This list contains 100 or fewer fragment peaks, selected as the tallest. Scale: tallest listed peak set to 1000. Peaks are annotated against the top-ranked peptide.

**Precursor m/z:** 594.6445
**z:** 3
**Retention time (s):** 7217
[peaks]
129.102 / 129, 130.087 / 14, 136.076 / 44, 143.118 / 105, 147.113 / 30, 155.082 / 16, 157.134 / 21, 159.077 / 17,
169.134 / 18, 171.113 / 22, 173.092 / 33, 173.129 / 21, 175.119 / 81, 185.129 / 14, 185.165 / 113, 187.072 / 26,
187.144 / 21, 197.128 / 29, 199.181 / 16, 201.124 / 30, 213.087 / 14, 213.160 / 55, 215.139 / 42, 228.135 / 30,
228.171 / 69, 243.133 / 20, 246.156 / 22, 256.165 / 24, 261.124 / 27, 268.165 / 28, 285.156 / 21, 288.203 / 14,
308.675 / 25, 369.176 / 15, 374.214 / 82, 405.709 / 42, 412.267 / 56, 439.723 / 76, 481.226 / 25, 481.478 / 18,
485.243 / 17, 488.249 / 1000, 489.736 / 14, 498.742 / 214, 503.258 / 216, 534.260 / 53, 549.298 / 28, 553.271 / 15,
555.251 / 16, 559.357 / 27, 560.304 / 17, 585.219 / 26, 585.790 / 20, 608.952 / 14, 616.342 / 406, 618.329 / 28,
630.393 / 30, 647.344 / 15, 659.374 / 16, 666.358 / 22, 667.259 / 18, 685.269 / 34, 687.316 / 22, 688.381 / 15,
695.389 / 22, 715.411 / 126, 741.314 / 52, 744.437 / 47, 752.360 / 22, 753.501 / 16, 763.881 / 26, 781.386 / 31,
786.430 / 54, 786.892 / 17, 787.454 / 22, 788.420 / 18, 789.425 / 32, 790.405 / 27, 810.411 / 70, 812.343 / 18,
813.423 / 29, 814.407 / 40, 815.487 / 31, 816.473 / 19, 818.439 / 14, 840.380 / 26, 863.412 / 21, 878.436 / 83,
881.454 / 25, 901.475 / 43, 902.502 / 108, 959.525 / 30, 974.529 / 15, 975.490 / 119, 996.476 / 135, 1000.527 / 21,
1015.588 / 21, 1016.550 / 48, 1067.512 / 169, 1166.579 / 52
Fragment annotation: a1 129.10; y1 175.12; a2 228.17; y2 246.16; b2 256.17; y5++ 308.68; y3 374.21; b7++ 405.71; b3 412.27; y4-H2O 485.24; b9-H2O++ 489.74; b9++ 498.74; y4 503.26; b10++ 534.26; PGEDAD internal 585.22; y5 616.34; b6 695.39; y6 715.41; y14++ 763.88; b7 810.41; y15++ 813.42; b8 881.45; y8 901.48; b9 996.48; b10 1067.51; b11 1166.58
Leading candidate: (+57.02)-VVRPGEDADAVLEQAR (80%)

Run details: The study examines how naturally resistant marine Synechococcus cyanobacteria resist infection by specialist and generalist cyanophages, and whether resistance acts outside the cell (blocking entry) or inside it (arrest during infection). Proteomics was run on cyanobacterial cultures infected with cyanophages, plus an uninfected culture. The sample: organism: Synechococcus; treatment: cyanophage infection. The protease here was trypsin. Fragmentation by HCD; spectra measured on Q Exactive.